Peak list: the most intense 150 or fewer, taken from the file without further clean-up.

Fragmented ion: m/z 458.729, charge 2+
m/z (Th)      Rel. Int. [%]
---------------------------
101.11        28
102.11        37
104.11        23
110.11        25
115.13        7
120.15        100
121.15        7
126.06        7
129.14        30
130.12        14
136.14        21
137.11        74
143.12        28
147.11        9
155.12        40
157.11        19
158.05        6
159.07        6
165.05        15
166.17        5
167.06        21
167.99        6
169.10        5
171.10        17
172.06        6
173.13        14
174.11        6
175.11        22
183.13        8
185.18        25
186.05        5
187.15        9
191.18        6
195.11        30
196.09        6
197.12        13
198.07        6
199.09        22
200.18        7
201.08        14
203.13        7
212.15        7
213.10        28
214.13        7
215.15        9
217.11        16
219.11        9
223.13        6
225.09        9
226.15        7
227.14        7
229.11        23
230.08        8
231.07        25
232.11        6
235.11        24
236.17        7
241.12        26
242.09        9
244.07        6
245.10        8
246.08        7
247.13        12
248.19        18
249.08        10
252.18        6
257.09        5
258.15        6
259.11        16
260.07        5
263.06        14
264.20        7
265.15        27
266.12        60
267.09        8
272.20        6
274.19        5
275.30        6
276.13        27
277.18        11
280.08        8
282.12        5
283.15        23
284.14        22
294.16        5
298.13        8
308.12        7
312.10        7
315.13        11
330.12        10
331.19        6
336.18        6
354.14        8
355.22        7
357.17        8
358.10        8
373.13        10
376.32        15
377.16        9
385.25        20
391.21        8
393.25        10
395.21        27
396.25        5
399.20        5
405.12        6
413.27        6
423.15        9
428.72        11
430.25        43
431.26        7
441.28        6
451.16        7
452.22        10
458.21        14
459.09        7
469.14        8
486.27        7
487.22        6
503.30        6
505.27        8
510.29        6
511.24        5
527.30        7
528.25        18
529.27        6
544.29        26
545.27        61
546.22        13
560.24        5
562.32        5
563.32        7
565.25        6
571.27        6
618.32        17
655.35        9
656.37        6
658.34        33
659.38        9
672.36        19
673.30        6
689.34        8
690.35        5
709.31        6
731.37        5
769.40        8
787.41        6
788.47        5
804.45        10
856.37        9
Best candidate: EELDFQK[+8.0142]
Match probability: 0.99
PTMs: a heavy SILAC label on K7 | Bonds covered: 6 of 6 | Source protein: Prelamin-A/C (LMNA, P02545) | Protein positions: 202-208 | Species: Homo sapiens | Observed mass: 915.443 Da
Fragment matches: 155.12 is y1+, 283.15 is y2+, 430.25 is y3+, 545.27 is y4+, 658.34 is y5+, 787.41 is y6+, 259.11 is b2+, 137.11 is y1-H2O+, 265.15 is y2-H2O+, 266.12 is y2-NH3+, 413.27 is y3-NH3+, 527.30 is y4-H2O+, 528.25 is y4-NH3+, 769.40 is y6-H2O+, 241.12 is b2-H2O+, 354.14 is b3-H2O+, 469.14 is b4-H2O+, 102.11 is a1+, 231.07 is a2+, 120.15 is F immonium, 431.26 is y3+ M+1, 529.27 is y4-NH3+ M+1, 546.22 is y4+ M+1, 659.38 is y5+ M+1

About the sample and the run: The sample material stems from Homo sapiens. Acquisition was done on Orbitrap Fusion. Fragment tolerance: 0.5 m/z.